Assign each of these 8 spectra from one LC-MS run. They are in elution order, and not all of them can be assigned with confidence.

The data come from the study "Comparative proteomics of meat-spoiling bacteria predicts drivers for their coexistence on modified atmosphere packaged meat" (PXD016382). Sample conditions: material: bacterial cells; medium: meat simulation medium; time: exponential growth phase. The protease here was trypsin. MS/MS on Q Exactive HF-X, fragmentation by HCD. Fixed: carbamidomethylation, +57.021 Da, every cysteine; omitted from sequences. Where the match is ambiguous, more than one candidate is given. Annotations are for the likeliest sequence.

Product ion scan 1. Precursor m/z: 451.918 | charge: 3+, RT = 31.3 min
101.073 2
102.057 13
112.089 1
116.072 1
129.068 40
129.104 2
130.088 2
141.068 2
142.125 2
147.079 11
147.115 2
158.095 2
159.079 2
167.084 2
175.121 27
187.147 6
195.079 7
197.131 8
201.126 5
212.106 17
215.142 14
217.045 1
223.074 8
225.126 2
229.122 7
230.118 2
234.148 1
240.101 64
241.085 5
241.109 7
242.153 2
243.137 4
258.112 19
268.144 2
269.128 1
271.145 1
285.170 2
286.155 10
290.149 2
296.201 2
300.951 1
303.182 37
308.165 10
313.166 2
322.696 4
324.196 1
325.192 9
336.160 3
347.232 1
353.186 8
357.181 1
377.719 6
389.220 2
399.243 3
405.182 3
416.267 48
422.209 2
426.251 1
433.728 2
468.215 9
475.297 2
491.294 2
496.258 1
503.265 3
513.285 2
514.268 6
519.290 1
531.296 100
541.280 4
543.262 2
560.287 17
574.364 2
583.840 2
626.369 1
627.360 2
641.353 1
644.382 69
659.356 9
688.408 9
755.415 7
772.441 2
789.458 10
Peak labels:
ion	m/z
imm E	102.057
imm R-NH3	112.089
y1-H2O	129.104
y1-NH3	130.088
y1	147.115
a2	159.079
y3^2+	187.147
y8^2+	491.294
y10^2+	583.840
y11^2+	641.353
Best candidate: ADNAPEREPILK as its M+1 isotope (35%) or other (65%)

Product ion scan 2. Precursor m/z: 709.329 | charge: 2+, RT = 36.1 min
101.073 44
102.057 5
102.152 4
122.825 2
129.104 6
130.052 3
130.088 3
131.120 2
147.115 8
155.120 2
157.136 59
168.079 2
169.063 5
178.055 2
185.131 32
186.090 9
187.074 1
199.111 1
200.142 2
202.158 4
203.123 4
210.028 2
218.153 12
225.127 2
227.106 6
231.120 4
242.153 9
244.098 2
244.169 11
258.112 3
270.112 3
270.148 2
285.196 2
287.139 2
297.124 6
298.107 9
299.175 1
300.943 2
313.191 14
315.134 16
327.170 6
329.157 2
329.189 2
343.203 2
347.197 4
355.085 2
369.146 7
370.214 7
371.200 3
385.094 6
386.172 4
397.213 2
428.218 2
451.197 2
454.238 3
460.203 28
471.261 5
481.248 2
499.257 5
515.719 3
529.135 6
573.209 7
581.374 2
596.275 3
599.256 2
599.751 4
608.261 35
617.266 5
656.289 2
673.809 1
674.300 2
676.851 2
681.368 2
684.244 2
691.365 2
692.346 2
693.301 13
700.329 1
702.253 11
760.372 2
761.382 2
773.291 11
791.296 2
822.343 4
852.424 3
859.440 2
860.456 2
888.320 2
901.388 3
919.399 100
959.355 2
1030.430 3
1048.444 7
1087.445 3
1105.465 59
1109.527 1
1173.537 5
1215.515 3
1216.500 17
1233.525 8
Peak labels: none
Best candidate: no confident match

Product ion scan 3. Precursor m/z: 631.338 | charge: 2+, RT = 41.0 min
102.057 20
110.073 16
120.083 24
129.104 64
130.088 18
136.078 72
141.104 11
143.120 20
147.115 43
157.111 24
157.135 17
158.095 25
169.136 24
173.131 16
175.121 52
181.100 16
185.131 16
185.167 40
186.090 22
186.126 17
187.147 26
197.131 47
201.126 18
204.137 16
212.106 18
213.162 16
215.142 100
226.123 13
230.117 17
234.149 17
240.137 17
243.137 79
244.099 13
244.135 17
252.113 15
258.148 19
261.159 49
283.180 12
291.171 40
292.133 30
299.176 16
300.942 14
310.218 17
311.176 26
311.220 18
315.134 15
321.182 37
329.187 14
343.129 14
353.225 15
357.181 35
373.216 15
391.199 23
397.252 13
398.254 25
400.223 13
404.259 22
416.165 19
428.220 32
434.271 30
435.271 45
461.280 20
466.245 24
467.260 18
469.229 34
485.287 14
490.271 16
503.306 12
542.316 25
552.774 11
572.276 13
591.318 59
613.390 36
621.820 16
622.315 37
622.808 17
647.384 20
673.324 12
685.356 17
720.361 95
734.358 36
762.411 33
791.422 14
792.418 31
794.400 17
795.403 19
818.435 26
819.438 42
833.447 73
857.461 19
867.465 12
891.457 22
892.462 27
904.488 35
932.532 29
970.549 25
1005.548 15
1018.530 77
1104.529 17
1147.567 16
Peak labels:
ion	m/z
imm E	102.057
y1-H2O	157.111
y1-NH3	158.095
y1	175.121
a2	215.142
b2	243.137
internal-NAL	299.176
internal-ENA	315.134
a3	329.187
b3	357.181
y3	391.199
a4	400.223
b4	428.220
y4	490.271
y5	591.318
p-NH3^2+	622.315
y6	720.361
y7	833.447
y8	904.488
y9	1018.530
y10	1147.567
Best candidate: LENALETVSER as its M+1 isotope (99%)

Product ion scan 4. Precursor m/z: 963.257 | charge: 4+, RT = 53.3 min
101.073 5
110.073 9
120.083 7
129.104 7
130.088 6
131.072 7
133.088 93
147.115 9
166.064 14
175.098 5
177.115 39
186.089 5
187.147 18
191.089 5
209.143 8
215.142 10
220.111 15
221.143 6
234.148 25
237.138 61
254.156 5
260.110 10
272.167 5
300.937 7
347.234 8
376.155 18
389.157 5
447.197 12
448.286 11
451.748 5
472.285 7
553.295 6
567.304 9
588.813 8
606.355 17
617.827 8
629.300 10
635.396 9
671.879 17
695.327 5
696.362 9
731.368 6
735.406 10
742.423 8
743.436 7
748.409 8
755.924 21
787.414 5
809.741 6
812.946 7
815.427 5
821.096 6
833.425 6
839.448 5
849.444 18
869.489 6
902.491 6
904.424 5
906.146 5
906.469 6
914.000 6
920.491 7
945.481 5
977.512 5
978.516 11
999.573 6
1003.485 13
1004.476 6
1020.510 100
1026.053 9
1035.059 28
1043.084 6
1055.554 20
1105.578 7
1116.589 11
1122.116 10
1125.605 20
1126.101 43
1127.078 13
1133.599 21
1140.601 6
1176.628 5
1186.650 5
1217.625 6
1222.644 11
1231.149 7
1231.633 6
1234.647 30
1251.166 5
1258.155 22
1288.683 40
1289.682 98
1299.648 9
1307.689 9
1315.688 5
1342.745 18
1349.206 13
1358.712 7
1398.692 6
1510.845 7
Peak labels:
ion	m/z
imm Q	101.073
imm H	110.073
y1-H2O	129.104
y1-NH3	130.088
y1	147.115
a2	209.143
y2	234.148
b2	237.138
internal-AVT-H2O	254.156
internal-AVT	272.167
y3	347.234
internal-PYD	376.155
internal-PYDA	447.197
y4	448.286
b9-H2O^2+	451.748
b11^2+	553.295
y11^2+	567.304
b12^2+	588.813
y6	606.355
y12^2+	617.827
b14^2+	696.362
b15-NH3^2+	731.368
y7	735.406
b7	748.409
b16-H2O^2+	787.414
b23^3+	815.427
y16-NH3^2+	833.425
b9-H2O	902.491
b9	920.491
y9-H2O	945.481
b10	977.512
b19^2+	978.516
y10-NH3	1003.485
y10	1020.510
b20-H2O^2+	1026.053
b20^2+	1035.059
b11	1105.578
y11	1133.599
y22-H2O^2+	1176.628
y12-NH3	1217.625
b23^2+	1222.644
y12	1234.647
b24^2+	1258.155
b25^2+	1307.689
b26-H2O^2+	1349.206
Best candidate: VHPLTEATAGQANTSLLNHIPYDAVTIGNNEGTTLSK as its M+2 isotope (99%)

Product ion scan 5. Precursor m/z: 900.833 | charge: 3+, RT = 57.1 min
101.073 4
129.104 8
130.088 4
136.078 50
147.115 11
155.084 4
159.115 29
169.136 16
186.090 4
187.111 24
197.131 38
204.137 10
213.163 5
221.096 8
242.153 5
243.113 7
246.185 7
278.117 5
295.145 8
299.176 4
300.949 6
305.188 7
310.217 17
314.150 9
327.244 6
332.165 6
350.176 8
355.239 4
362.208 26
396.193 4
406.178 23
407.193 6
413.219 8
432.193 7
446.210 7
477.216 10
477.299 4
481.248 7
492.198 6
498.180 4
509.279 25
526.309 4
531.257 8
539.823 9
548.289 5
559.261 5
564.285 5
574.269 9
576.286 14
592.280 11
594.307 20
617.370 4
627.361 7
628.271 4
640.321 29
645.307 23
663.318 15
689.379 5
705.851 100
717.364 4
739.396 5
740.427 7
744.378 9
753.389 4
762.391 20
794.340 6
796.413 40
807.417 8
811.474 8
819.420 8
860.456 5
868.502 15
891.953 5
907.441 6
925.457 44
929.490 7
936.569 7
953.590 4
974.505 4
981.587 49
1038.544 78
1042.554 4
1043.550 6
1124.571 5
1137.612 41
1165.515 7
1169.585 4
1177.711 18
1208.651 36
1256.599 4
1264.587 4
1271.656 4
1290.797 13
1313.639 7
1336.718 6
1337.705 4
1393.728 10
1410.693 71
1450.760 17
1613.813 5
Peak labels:
ion	m/z
imm Q	101.073
y1-H2O	129.104
y1-NH3	130.088
y1	147.115
internal-LAG	242.153
y2	246.185
internal-QAV	299.176
internal-IPV	310.217
internal-AVLA	355.239
b7-NH3^2+	362.208
b11^2+	539.823
y11-H2O^2+	576.286
b6	627.361
y14^2+	705.851
y15-H2O^2+	753.389
y15^2+	762.391
b8	811.474
y7	819.420
y17^2+	860.456
b9	868.502
a10	953.590
b10	981.587
y11	1169.585
b12	1177.711
b13	1290.797
y13	1313.639
y14	1410.693
Best candidate: AKEQAVLAGIPVIPGSN(-nh3)GPVSDLEEVK (70%) or other (30%)

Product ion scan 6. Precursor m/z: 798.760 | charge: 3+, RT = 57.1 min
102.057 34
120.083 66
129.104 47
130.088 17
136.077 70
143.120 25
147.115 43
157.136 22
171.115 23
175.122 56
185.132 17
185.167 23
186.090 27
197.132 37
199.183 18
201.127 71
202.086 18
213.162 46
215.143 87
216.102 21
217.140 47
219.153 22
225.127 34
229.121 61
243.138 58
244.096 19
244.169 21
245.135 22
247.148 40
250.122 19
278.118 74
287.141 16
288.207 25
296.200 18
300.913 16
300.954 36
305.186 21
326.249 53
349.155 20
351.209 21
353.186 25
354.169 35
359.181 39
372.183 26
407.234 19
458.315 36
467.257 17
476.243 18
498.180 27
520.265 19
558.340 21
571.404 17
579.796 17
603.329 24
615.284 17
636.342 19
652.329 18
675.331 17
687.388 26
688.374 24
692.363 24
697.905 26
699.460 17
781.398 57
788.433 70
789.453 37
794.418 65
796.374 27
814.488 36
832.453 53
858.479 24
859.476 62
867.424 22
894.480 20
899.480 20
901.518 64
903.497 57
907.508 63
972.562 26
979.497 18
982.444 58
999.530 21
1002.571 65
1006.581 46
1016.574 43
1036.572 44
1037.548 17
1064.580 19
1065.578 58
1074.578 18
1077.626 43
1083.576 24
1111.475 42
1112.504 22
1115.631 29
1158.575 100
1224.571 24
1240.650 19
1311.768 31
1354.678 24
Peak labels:
ion	m/z
imm E	102.057
imm F	120.083
imm Y	136.077
y1	175.122
a2	250.122
b2	278.118
y5	558.340
y6	687.388
y7	788.433
y8	859.476
y9	972.562
Best candidate: YNIGDKLPNEFELATELNVGR as its M+2 isotope (90%)

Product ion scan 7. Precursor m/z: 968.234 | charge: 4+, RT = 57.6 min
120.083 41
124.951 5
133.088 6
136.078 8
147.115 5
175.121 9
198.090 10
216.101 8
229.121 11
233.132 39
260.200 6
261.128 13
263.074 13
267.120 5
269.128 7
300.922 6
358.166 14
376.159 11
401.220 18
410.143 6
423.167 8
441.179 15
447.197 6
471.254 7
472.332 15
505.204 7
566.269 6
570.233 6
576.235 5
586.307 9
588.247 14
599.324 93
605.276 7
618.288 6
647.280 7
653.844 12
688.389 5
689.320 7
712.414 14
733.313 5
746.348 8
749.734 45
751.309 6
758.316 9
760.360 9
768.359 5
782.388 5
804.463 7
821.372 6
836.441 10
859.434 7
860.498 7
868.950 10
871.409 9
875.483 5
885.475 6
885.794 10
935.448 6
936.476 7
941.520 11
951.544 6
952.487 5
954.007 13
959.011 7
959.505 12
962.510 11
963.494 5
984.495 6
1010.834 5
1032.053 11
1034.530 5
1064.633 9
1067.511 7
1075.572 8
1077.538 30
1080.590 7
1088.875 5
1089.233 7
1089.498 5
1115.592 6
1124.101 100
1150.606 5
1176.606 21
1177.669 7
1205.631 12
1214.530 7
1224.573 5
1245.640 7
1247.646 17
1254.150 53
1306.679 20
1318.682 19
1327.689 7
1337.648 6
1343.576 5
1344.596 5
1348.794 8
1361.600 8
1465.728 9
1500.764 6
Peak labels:
ion	m/z
imm F	120.083
imm Y	136.078
y1	175.121
b3-H2O	198.090
b3	216.101
internal-LD	229.121
internal-PY-CO	233.132
internal-PY	261.128
internal-DM(ox)	263.074
b4-H2O	269.128
internal-LDM(ox)	376.159
internal-DM(ox)F	410.143
b6-NH3	441.179
internal-ALDM(ox)	447.197
y4	472.332
b7-NH3	588.247
b7	605.276
y12^2+	653.844
y22^3+	749.734
b8-NH3	751.309
b9-H2O	821.372
y24^3+	836.441
y8	860.498
y16^2+	868.950
b10-NH3	935.448
y18^2+	954.007
y20^2+	1032.053
y21^2+	1075.572
y10	1080.590
y22-NH3^2+	1115.592
y22^2+	1124.101
y23^2+	1205.631
b12	1214.530
y24-NH3^2+	1245.640
y24^2+	1254.150
y12	1306.679
y25-H2O^2+	1318.682
y25^2+	1327.689
b13-H2O	1343.576
b13	1361.600
y14	1500.764
Best candidate: GGTAGNFYALDM(ox)FPYPSGVGLHVGHPEGYTATDILAR as its M+2 isotope (90%)

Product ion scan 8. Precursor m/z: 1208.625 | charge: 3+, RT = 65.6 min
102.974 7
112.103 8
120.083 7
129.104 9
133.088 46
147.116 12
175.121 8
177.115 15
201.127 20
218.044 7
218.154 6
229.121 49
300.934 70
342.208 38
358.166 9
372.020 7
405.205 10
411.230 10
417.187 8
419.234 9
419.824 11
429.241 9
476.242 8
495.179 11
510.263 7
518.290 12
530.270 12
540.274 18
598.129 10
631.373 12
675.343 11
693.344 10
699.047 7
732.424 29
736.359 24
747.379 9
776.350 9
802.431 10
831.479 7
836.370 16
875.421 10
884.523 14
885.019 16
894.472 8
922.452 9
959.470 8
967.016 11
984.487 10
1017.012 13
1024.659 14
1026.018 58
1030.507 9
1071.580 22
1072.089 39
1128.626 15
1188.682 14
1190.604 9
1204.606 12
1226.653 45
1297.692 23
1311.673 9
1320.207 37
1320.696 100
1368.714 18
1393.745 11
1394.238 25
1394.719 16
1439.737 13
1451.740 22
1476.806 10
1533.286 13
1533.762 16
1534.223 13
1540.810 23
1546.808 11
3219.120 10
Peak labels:
ion	m/z
imm F	120.083
y1-H2O	129.104
y1	147.116
a2	201.127
y2	218.154
b2	229.121
b3	342.208
b4-H2O	411.230
b4	429.241
internal-SEYD	495.179
y4	510.263
b5-H2O	540.274
y6	736.359
b7	836.370
y18^2+	967.016
y20^2+	1072.089
y21^2+	1128.626
y25-H2O^2+	1311.673
y25^2+	1320.696
y26^2+	1394.238
y27^2+	1451.740
y28^2+	1533.286
y14	1546.808
Best candidate: DLLSEYDFPGDDIPIIQ(deam)GSALKALQGEPEYEAK as its M+1 isotope (60%) or DLLSEYDFPGDDIPIIQGSALKALQ(deam)GEPEYEAK as its M+1 isotope (30%)